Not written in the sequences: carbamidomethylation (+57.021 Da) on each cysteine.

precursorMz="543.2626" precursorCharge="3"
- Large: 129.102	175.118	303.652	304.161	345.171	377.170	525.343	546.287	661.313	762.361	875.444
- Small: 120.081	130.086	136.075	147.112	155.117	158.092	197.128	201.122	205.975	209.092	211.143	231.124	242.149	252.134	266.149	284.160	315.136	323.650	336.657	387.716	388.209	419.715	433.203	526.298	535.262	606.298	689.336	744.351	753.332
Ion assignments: 175.118 y(1) +R; 304.161 y(2) +E; 433.203 y(3) +E; 546.287 y(4) +L; 661.313 y(5) +D; 762.361 y(6) +T; 875.444 y(7) +I; 535.262 b(4); 606.298 b(5) +A; 303.652 b(5)^2+; 753.332 b(6) +M(+15.99); 377.170 b(6)^2+; 158.092 y(1)-NH3; 252.134 b(2)-NH3; 388.209 b(3)-H2O; 689.336 b(6)-CH4SO
Candidate: (+26.02)-NKHEAM(+15.99)ITDLEER (prob. 0.80)

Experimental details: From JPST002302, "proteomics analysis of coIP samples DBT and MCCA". The sample originates from Mus musculus. Co-immunoprecipitation proteomics from mouse hearts to examine interaction partners of BCKDH complex component DBT and of MCCA in wild type versus mitolnc-deficient mice. Specific antibody pull-downs are compared with IgG control pull-downs, with three biological replicates per group, each analysed as several runs. Conditions of this sample: genotype: wild type; treatment: anti-MCCA antibody pull-down. Peptides were produced with trypsin as the protease. Instrument: Q Exactive; fragmentation: HCD.